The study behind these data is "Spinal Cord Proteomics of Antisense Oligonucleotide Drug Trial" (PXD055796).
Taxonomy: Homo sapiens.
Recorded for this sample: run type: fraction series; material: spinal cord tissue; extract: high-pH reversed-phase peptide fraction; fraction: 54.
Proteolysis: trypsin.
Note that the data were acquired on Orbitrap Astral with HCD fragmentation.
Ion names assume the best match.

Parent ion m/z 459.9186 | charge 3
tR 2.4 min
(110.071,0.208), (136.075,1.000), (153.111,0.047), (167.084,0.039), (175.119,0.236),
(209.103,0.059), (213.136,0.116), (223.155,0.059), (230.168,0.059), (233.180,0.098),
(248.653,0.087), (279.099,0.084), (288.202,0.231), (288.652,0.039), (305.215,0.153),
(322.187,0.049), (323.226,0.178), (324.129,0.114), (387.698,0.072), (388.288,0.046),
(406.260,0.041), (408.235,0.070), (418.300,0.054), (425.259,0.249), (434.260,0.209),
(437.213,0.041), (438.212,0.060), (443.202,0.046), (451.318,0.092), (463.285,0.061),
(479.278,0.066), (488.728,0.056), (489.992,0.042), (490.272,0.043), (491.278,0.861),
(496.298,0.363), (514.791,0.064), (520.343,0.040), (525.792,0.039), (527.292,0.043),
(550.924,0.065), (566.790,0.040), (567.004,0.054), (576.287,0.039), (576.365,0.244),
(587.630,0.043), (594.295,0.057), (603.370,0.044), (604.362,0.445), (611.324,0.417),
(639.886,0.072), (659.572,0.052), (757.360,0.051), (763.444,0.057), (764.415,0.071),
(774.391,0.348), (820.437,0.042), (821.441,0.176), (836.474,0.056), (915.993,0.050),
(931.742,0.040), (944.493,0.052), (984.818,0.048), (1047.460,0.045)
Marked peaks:
175.119	y1
288.202	y2
425.259	y3
213.136	y3++
496.298	y4
248.653	y4++
611.324	y5
774.391	y6
387.698	y6++
944.493	y8
434.260	b1
491.278	b2
604.362	b3
408.235	y3-NH3
594.295	y5-NH3
757.360	y6-NH3
406.260	a1
463.285	a2
576.365	a3
209.103	AH internal
279.099	YD internal
322.187	AHI internal
324.129	DAH internal
437.213	DAHI internal
110.071	imm. H
136.075	imm. Y
305.215	tag ion
Peptide candidates:
- (tmtpro)-EGIYDAHIR (0.99)
Formula: C55[13C]7H97N15[15N]2O18 | Calculated mass: 1376.7373 Da | Explained intensity: 73% | Backbone bonds with an ion: 8 of 8 | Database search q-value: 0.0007 | Species: Homo sapiens